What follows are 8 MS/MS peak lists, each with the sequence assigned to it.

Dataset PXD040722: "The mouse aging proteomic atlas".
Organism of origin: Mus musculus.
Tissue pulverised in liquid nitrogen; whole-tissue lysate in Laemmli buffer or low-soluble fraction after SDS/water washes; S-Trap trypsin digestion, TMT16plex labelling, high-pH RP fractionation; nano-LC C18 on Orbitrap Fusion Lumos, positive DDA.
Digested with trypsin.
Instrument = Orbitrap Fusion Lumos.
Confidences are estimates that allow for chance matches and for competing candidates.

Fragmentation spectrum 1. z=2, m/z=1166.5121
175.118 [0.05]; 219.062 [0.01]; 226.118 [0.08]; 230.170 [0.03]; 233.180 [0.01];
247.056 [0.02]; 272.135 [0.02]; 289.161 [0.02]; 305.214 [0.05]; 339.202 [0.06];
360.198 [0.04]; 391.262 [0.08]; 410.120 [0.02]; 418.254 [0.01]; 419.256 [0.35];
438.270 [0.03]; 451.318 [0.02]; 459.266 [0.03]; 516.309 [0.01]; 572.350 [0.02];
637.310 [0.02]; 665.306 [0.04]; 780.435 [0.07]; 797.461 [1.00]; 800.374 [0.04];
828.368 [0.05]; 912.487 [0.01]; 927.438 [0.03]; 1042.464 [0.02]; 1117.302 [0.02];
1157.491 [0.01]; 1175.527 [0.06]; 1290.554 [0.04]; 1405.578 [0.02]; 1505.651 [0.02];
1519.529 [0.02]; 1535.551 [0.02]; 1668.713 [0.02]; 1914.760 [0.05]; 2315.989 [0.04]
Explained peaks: 175.118 -> y(1) +R; 289.161 -> y(2) +N; 360.198 -> y(3) +A; 459.266 -> y(4) +V; 572.350 -> y(5) +I; 797.461 -> y(7) +PQ; 912.487 -> y(8) +D; 1175.527 -> y(10) +NC[+45.9877]; 1290.554 -> y(11) +D; 1405.578 -> y(12) +D; 419.256 -> b(1) +[+304.2071]-N; 516.309 -> b(2) +P; 665.306 -> b(3) +C[+45.9877]; 828.368 -> b(4) +Y; 927.438 -> b(5) +V; 1042.464 -> b(6) +D; 1157.491 -> b(7) +D; 1535.551 -> b(10) +NC[+45.9877]D; 272.135 -> y(2)-NH3; 780.435 -> y(7)-NH3; 391.262 -> a(1); 637.310 -> a(3); 800.374 -> a(4); 219.062 -> int PC[+45.9877]-CO; 226.118 -> int PQ; 247.056 -> int PC[+45.9877]; 339.202 -> int PQI; 410.120 -> int PC[+45.9877]Y; 438.270 -> int PQIV; 305.214 -> intact tag
First choice: [+304.2071]-NPC[+45.9877]YVDDNC[+45.9877]DPQIVANR
Reliability: 90%

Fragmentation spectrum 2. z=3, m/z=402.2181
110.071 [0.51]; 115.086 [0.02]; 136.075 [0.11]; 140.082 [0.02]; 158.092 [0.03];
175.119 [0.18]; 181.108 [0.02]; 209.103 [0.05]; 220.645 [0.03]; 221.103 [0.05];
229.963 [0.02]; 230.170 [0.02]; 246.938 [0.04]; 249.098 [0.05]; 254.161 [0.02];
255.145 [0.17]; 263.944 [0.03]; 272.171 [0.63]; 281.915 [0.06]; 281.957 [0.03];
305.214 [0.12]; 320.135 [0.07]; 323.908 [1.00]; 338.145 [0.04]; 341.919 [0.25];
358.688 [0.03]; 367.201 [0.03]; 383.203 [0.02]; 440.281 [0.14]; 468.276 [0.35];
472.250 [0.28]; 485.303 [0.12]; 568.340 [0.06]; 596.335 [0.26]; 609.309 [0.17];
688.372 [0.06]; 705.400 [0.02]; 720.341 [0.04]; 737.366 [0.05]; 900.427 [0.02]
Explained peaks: 175.119 -> y(1) +R; 272.171 -> y(2) +P; 472.250 -> y(4) +AE; 609.309 -> y(5) +H; 737.366 -> y(6) +Q; 468.276 -> b(1) +(tmtpro)-Y; 596.335 -> b(2) +Q; 367.201 -> b(3) 2+ +H; 158.092 -> y(1)-NH3; 254.161 -> y(2)-H2O; 255.145 -> y(2)-NH3; 383.203 -> y(3)-H2O; 720.341 -> y(6)-NH3; 358.688 -> b(3)-NH3 2+; 440.281 -> a(1); 568.340 -> a(2); 705.400 -> a(3); 181.108 -> int HA-CO; 209.103 -> int HA; 320.135 -> int HAE-H2O; 338.145 -> int HAE; 110.071 -> immonium H; 136.075 -> immonium Y; 305.214 -> intact tag
First choice: (tmtpro)-YQHAEPR
Reliability: 99%
Monoisotopic mass: 1203.6321 Da; Explained intensity: 65%; Residues the ladder does not order: A4-E5

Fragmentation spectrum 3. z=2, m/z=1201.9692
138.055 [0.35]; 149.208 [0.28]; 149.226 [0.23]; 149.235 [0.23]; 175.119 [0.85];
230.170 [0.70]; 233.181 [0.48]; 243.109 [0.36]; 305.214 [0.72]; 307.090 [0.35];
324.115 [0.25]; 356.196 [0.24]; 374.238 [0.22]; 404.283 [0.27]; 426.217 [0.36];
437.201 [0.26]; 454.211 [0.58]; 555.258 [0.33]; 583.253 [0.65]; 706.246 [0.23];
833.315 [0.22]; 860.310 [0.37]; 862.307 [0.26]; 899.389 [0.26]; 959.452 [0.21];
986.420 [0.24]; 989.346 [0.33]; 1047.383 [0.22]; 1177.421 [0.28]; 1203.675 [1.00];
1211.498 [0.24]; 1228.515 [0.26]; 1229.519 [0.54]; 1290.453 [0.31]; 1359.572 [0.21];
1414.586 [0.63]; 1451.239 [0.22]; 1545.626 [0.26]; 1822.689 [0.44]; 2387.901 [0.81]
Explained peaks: 175.119 -> y(1) +R; 324.115 -> y(2) +C[+45.9877]; 437.201 -> y(3) +L; 899.389 -> y(7); 986.420 -> y(8) +S; 1228.515 -> y(10) +NQ; 1414.586 -> y(12) +GE; 454.211 -> b(1) +[+304.2071]-C[+45.9877]; 583.253 -> b(2) +E; 860.310 -> b(4) +C[+45.9877]Q; 989.346 -> b(5) +E; 307.090 -> y(2)-NH3; 1211.498 -> y(10)-NH3; 426.217 -> a(1); 555.258 -> a(2); 356.196 -> int QNL; 305.214 -> intact tag
First choice: [+304.2071]-C[+45.9877]EC[+45.9877]QEGENQSGYQNLC[+45.9877]R
Reliability: 90%

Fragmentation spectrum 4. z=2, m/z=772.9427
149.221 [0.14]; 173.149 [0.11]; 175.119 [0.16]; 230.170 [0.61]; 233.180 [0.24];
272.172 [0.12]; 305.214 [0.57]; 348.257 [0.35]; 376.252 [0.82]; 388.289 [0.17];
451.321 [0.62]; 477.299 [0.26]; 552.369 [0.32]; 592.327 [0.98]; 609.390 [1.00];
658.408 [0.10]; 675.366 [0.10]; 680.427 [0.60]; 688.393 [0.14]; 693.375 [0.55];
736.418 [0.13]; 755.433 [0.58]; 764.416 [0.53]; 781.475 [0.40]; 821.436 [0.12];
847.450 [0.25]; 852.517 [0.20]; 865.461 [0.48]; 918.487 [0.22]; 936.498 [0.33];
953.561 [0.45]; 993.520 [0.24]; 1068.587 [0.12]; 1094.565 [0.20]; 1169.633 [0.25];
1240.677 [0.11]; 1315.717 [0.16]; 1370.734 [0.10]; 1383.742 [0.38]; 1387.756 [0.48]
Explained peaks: 451.321 -> y(1) +K(tmtpro); 552.369 -> y(2) +T; 609.390 -> y(3) +G; 680.427 -> y(4) +A; 781.475 -> y(5) +T; 852.517 -> y(6) +A; 953.561 -> y(7) +T; 1068.587 -> y(8) +D; 1169.633 -> y(9) +T; 376.252 -> b(1) +(tmtpro)-A; 477.299 -> b(2) +T; 592.327 -> b(3) +D; 693.375 -> b(4) +T; 764.416 -> b(5) +A; 865.461 -> b(6) +T; 936.498 -> b(7) +A; 993.520 -> b(8) +G; 1094.565 -> b(9) +T; 675.366 -> b(4)-H2O; 847.450 -> b(6)-H2O; 918.487 -> b(7)-H2O; 348.257 -> a(1); 736.418 -> a(5); 305.214 -> intact tag
First choice: (tmtpro)-ATDTATAGTK(tmtpro)
Reliability: 99%
Monoisotopic mass: 1543.8703 Da; Explained intensity: 73%; Residues the ladder does not order: none

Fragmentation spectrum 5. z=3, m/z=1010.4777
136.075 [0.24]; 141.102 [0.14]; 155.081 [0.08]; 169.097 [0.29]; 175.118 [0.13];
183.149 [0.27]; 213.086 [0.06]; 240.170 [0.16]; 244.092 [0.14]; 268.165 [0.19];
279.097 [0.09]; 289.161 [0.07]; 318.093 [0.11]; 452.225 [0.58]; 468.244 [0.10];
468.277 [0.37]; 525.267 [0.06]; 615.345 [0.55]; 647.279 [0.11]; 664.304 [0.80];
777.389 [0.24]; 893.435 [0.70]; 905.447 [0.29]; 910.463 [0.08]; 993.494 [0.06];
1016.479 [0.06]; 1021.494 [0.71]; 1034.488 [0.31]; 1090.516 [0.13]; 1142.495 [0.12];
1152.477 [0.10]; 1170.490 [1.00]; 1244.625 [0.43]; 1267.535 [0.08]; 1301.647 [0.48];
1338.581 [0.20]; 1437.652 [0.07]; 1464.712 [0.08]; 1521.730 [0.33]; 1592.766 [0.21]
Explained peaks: 175.118 -> y(1) +R; 289.161 -> y(2) +N; 452.225 -> y(3) +Y; 664.304 -> y(5) +PD; 777.389 -> y(6) +L; 905.447 -> y(7) +Q; 1034.488 -> y(8) +E; 1244.625 -> y(10) +PI; 1301.647 -> y(11) +G; 1464.712 -> y(12) +Y; 1521.730 -> y(13) +G; 1592.766 -> y(14) +A; 468.277 -> b(1) +[+304.2071]-Y; 615.345 -> b(2) +F; 893.435 -> b(4) +YD; 1021.494 -> b(5) +Q; 1170.490 -> b(6) +C[+45.9877]; 1267.535 -> b(7) +P; 1338.581 -> b(8) +A; 1437.652 -> b(9) +V; 647.279 -> y(5)-NH3; 1016.479 -> y(8)-H2O; 1152.477 -> b(6)-H2O; 993.494 -> a(5); 1142.495 -> a(6); 141.102 -> int PA-CO; 155.081 -> int GP; 169.097 -> int PA; 213.086 -> int PD; 244.092 -> int DQ; 268.165 -> int PAV; 279.097 -> int YD; 318.093 -> int C[+45.9877]PA; 468.244 -> int PIEQ; 136.075 -> immonium Y
First choice: [+304.2071]-YFYDQC[+45.9877]PAVAGYGPIEQLPDYNR
Reliability: 90%

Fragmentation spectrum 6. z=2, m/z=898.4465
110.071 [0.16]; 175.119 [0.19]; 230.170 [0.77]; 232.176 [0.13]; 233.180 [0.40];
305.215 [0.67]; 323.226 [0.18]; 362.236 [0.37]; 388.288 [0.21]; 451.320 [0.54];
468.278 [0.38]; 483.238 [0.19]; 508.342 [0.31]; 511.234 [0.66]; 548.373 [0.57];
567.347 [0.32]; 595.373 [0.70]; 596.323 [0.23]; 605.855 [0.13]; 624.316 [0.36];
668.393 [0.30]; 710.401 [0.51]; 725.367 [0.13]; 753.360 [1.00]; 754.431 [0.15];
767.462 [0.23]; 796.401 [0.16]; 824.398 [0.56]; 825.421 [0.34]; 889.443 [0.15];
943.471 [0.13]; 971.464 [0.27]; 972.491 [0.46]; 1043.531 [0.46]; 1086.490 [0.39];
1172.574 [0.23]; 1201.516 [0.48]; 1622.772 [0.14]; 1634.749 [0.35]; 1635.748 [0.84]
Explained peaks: 451.320 -> y(1) +K[+304.2071]; 508.342 -> y(2) +G; 595.373 -> y(3) +S; 710.401 -> y(4) +D; 825.421 -> y(5) +D; 972.491 -> y(6) +F; 1043.531 -> y(7) +A; 1172.574 -> y(8) +E; 362.236 -> b(1) +[+304.2071]-G; 511.234 -> b(2) +C[+45.9877]; 624.316 -> b(3) +I; 753.360 -> b(4) +E; 824.398 -> b(5) +A; 971.464 -> b(6) +F; 1086.490 -> b(7) +D; 1201.516 -> b(8) +D; 483.238 -> a(2); 596.323 -> a(3); 725.367 -> a(4); 796.401 -> a(5); 943.471 -> a(6); 889.443 -> parent-H2O 2+; 305.215 -> intact tag
First choice: [+304.2071]-GC[+45.9877]IEAFDDSGK[+304.2071]
Reliability: 90%

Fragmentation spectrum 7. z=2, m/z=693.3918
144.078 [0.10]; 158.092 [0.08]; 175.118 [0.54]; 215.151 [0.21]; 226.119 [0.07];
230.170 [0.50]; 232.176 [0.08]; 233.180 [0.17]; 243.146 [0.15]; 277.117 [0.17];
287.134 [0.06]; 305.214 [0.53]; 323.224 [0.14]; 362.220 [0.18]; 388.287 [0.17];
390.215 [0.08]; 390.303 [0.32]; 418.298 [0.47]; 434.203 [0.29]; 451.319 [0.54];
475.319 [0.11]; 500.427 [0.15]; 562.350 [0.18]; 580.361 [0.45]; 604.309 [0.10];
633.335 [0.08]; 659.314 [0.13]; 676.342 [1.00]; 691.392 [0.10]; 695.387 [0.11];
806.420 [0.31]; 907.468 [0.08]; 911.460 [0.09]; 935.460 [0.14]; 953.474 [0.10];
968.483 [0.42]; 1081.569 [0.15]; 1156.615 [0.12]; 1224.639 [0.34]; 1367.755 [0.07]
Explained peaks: 451.319 -> y(1) +K(tmtpro); 580.361 -> y(2) +E; 695.387 -> y(3) +D; 911.460 -> y(5) +SE; 968.483 -> y(6) +G; 418.298 -> b(1) +(tmtpro)-I; 475.319 -> b(2) +G; 562.350 -> b(3) +S; 691.392 -> b(4) +E; 806.420 -> b(5) +D; 935.460 -> b(6) +E; 390.303 -> a(1); 907.468 -> a(6); 305.214 -> intact tag
First choice: (tmtpro)-IGSEDEK(tmtpro)
Reliability: 99%
Monoisotopic mass: 1384.7695 Da; Explained intensity: 42%; Residues the ladder does not order: none

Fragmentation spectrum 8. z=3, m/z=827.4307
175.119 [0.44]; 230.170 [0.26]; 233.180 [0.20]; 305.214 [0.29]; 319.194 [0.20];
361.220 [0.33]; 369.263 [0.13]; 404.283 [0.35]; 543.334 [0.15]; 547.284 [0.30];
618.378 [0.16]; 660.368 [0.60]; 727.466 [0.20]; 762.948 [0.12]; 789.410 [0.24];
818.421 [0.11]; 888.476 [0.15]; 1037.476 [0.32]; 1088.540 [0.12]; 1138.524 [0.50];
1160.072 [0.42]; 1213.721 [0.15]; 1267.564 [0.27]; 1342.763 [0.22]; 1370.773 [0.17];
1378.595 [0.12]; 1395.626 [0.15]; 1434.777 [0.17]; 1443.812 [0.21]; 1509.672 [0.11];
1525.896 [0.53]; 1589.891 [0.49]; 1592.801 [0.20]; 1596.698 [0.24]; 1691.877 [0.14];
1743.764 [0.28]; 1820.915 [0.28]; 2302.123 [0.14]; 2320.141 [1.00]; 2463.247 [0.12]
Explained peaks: 175.119 -> y(1) +R; 361.220 -> y(3) +SV; 547.284 -> y(5) +GE; 660.368 -> y(6) +I; 789.410 -> y(7) +E; 888.476 -> y(8) +V; 1037.476 -> y(9) +C[+45.9877]; 1138.524 -> y(10) +T; 1267.564 -> y(11) +E; 1395.626 -> y(12) +Q; 1509.672 -> y(13) +N; 1596.698 -> y(14) +S; 1743.764 -> y(15) +F; 369.263 -> b(1) 2+ +[+304.2071]-K[+304.2071]; 543.334 -> b(4) 2+ +FSN; 1213.721 -> b(5) +Q; 1342.763 -> b(6) +E; 1443.812 -> b(7) +T; 1592.801 -> b(8) +C[+45.9877]; 1691.877 -> b(9) +V; 1820.915 -> b(10) +E; 1378.595 -> y(12)-NH3; 305.214 -> intact tag
First choice: [+304.2071]-K[+304.2071]FSNQETC[+45.9877]VEIGESVR
Reliability: 90%